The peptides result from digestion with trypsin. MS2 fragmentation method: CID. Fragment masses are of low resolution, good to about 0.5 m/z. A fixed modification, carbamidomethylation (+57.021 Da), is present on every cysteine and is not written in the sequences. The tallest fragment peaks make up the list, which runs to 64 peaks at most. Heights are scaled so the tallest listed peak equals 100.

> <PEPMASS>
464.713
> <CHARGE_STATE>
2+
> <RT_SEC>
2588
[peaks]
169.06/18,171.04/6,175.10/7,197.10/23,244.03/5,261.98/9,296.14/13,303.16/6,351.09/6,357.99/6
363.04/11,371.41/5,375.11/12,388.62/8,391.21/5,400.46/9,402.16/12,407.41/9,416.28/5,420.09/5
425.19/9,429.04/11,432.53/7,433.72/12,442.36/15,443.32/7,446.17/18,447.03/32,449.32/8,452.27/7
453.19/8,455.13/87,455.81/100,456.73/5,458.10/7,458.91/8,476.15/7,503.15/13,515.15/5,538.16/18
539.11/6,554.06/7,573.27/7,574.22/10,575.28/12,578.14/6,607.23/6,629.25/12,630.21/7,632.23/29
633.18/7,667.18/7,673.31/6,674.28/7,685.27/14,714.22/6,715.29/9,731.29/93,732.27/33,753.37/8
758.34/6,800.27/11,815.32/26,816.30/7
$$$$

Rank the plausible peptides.
AGDFM[Dioxidation]LSR
Confidence in the match: 0.90

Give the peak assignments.
455.81	prec-H2O(2+)
538.16	y4
685.27	y5
375.11	y3
363.04	a4
429.04	y7(2+)
800.27	y6
261.98	y2
175.10	y1
667.18	b6
554.06	b5
539.11	y4 isotope
391.21	b4